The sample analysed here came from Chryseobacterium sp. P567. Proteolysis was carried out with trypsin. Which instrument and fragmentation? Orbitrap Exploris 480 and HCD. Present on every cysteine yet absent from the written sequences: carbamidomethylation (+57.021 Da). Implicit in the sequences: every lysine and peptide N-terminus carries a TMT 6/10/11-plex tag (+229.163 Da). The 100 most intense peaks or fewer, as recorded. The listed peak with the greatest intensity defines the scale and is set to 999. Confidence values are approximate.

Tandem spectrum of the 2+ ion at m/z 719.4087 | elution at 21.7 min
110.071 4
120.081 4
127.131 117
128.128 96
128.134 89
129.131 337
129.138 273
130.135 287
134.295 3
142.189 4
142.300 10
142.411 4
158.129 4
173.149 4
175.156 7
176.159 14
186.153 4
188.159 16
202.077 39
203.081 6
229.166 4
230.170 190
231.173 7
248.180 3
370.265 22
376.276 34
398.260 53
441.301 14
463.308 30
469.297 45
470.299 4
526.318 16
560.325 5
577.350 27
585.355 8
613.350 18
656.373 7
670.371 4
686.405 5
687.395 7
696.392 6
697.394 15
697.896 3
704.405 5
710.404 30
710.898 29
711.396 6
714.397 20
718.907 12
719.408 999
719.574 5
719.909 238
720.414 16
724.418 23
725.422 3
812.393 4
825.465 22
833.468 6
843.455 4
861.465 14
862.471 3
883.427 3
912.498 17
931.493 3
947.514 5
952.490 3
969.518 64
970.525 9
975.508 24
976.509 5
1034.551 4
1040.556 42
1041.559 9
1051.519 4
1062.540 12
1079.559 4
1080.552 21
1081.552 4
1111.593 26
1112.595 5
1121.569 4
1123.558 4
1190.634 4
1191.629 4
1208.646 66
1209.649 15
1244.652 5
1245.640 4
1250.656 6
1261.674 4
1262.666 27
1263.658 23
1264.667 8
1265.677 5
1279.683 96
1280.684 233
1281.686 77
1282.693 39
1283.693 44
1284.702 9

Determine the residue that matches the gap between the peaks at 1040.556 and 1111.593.
Measured gap 71.037 versus residue mass 71.037: a match to alanine (A).

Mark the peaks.
376.276 y1 +K, 463.308 y2 +S, 577.350 y3 +N, 724.418 y4 +F, 825.465 y5 +T, 912.498 y6 +S, 969.518 y7 +G, 1040.556 y8 +A, 1111.593 y9 +A, 398.260 b2 +PA, 469.297 b3 +A, 526.318 b4 +G, 613.350 b5 +S, 714.397 b6 +T, 861.465 b7 +F, 975.508 b8 +N, 1062.540 b9 +S, 560.325 y3-NH3, 952.490 y7-NH3, 696.392 b6-H2O, 843.455 b7-H2O, 370.265 a2, 441.301 a3, 585.355 a5, 686.405 a6, 833.468 a7, 947.514 a8, 1034.551 a9, 710.404 prec-H2O^2, 719.408 prec^2, 120.081 Imm-F, 230.170 cleaved tag, 127.131 tag reporter, 128.128 tag reporter, 128.134 tag reporter, 129.131 tag reporter, 129.138 tag reporter, 130.135 tag reporter, 231.173 cleaved tag iso1, 470.299 b3 iso1, 719.909 prec^2 iso1, 720.414 prec^2 iso2, 725.422 y4 iso1, 862.471 b7 iso1, 970.525 y7 iso1, 976.509 b8 iso1, 1041.559 y8 iso1, 1112.595 y9 iso1

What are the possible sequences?
PAAGSTFNSK, 0.99